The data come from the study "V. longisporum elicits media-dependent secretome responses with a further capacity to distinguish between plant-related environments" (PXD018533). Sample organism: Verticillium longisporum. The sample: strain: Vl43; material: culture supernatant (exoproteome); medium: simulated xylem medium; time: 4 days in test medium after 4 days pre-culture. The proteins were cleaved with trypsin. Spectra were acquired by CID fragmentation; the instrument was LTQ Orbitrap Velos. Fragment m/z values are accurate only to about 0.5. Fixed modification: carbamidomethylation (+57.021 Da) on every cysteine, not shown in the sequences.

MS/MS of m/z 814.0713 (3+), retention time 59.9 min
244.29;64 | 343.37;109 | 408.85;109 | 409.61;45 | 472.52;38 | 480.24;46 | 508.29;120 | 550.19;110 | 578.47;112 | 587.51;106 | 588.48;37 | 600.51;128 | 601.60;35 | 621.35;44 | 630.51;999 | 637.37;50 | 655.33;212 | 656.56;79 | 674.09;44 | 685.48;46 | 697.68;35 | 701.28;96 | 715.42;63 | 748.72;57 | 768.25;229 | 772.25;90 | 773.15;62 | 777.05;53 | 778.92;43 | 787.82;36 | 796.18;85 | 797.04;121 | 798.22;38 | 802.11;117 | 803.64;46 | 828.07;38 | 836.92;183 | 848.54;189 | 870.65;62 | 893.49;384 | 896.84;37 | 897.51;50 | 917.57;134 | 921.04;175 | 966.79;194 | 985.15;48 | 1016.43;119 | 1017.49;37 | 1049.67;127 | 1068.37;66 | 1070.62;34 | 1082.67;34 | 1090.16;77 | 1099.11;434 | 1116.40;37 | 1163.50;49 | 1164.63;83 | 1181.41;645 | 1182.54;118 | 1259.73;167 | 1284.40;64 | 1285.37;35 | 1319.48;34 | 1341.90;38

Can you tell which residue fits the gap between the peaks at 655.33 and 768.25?
For a gap of 112.92, the match is leucine or isoleucine (L/I), with residue mass 113.08.

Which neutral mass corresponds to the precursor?
2439.192 Da, where the mass equals 3 times (m/z − 1.00728).

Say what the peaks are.
244.29 -> y2, 343.37 -> y3, 600.51 -> y6, 701.28 -> y7, 848.54 -> y8, 1259.73 -> y13, 630.51 -> y13^2+, 715.42 -> y15^2+, 772.25 -> y16^2+, 836.92 -> y17^2+, 893.49 -> y18^2+, 508.29 -> b5, 655.33 -> b6, 768.25 -> b7, 897.51 -> b8, 1068.37 -> b10, 1181.41 -> b11, 797.04 -> b16^2+, 870.65 -> b17^2+, 921.04 -> b18^2+, 985.15 -> b20^2+, 1049.67 -> b21^2+, 1099.11 -> b22^2+, 637.37 -> b6-H2O, 1163.50 -> b11-H2O, 1164.63 -> b11-NH3, 1090.16 -> b22-H2O^2+, 480.24 -> a5, 601.60 -> y6 M+1, 1182.54 -> b11 M+1

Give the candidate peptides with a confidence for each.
{"SDYAAFIENGIPSGGLFTGAEVPK": 0.99}

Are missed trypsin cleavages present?
Count: 0.

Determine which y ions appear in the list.
y2, y3, y6, y7, y8, y13, y15, y16, y17 and y18.

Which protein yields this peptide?
Peptide hydrolase (HYQ45_009475, A0A8I2ZKD7), residues 378 to 401 (other genes whose proteins hold it: 1).

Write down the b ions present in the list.
b5, b6, b7, b8, b10, b11, b16, b17, b18, b20, b21 and b22.